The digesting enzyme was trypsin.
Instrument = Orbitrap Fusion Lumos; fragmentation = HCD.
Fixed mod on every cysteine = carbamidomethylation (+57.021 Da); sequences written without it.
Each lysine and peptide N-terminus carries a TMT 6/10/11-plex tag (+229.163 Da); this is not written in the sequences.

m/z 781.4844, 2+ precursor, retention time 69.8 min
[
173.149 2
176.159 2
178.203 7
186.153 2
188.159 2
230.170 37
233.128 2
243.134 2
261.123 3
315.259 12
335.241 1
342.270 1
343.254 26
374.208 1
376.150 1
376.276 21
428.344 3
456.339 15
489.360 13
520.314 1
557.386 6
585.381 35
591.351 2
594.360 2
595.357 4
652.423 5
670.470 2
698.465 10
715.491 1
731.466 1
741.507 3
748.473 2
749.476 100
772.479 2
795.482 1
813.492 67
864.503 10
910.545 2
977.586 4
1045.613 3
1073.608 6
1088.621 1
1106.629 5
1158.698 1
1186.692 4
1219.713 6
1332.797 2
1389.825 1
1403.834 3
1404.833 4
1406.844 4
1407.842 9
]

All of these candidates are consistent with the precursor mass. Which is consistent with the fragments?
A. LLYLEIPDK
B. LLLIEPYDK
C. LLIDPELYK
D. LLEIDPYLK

D, which is LLEIDPYLK.

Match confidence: 99%
Interpreted peaks: 230.170 is whole tag, 233.128 is internal PY-CO, 243.134 is internal LE, 261.123 is internal PY, 315.259 is a1+, 343.254 is b1+, 374.208 is internal PYL, 376.150 is internal DPY, 376.276 is y1+, 428.344 is a2+, 456.339 is b2+, 489.360 is y2+, 557.386 is a3+, 585.381 is b3+, 652.423 is y3+, 670.470 is a4+, 698.465 is b4+, 731.466 is y4-H2O+, 749.476 is y4+, 772.479 is parent-H2O++, 795.482 is b5-H2O+, 813.492 is b5+, 864.503 is y5+, 910.545 is b6+, 977.586 is y6+, 1045.613 is a7+, 1073.608 is b7+, 1088.621 is y7-H2O+, 1106.629 is y7+, 1158.698 is a8+, 1186.692 is b8+, 1219.713 is y8+